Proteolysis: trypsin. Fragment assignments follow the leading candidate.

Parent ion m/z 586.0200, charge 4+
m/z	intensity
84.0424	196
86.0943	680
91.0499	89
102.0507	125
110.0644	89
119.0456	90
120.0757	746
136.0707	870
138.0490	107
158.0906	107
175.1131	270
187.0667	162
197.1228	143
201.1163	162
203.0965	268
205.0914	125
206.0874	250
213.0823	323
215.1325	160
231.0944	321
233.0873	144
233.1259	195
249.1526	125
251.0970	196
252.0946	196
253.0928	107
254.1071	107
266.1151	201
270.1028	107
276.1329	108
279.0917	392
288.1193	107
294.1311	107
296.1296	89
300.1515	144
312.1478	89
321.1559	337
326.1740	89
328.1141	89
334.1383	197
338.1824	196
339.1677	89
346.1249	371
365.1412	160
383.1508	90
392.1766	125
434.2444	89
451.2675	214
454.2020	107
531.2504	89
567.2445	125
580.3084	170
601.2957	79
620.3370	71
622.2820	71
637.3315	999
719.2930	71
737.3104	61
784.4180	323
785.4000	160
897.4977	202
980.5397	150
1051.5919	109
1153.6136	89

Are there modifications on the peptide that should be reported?
Yes. Reportable: oxidation on M13.

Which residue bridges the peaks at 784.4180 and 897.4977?
Measured gap 113.0797 versus residue mass 113.0841: a match to leucine or isoleucine (L/I).

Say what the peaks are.
ion	m/z
y1 +R	175.1131
y2 +Y	338.1824
y3 +L	451.2675
y4 +E	580.3084
y5 +G	637.3315
y6 +F	784.4180
y7 +L	897.4977
b2 +YD	279.0917
b3 +L	392.1766
b5 +TE	622.2820
b6 +D	737.3104
y1-NH3	158.0906
y2-NH3	321.1559
y3-NH3	434.2444
b6-H2O	719.2930
a1	136.0707
a2	251.0970
TE internal	231.0944
GEL internal	300.1515
TED-H2O internal	328.1141
FGE internal	334.1383
TED internal	346.1249
immonium E-H2O	84.0424
immonium L/I	86.0943

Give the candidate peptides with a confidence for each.
- YDLTEDASTETAM[Oxidation]LFGELYR (prob. 99%)

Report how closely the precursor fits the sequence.
The calculated m/z comes out at 586.0190, for an error of +1.8 ppm.

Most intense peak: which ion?
At m/z 637.3315 the ion is y5, which denotes the last 5 residues (GELYR), charge 1+.

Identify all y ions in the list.
y1, y2, y3, y4, y5, y6 and y7.

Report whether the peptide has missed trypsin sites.
No, none.